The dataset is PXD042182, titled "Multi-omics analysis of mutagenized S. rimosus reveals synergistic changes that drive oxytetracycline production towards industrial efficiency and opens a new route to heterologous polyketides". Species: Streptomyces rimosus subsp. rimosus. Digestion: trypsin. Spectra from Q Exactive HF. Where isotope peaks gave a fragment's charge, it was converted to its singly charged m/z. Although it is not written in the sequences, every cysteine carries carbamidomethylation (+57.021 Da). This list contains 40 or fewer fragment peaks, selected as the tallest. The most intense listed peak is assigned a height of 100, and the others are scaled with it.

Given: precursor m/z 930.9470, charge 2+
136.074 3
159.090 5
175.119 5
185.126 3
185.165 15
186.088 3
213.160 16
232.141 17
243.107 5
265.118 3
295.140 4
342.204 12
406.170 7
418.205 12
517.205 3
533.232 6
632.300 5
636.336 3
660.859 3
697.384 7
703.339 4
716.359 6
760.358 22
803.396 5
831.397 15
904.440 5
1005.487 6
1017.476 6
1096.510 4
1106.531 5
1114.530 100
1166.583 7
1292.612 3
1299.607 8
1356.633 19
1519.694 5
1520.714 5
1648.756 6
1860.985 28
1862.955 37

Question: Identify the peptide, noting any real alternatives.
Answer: VIEYGGQPWAGAVDADGR [0.99]

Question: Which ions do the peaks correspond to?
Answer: 175.119 = y1, 232.141 = y2, 418.205 = y4, 533.232 = y5, 632.300 = y6, 703.339 = y7, 760.358 = y8, 831.397 = y9, 1017.476 = y10, 1114.530 = y11, 1299.607 = y13, 1356.633 = y14, 1519.694 = y15, 213.160 = b2, 342.204 = b3, 1096.510 = y11-18, 185.165 = a2, 186.088 = internal-GQ, 243.107 = internal-GGQ, 406.170 = internal-YGGQ, 136.074 = Y immonium, 159.090 = W immonium

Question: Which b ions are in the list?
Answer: b2 and b3.

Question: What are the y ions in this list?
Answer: y1, y2, y4, y5, y6, y7, y8, y9, y10, y11, y13, y14 and y15.

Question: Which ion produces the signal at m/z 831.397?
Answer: The ion at m/z 831.397 is y9, corresponding to the last 9 residues (AGAVDADGR), charge 1+.

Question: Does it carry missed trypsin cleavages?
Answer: No site was missed.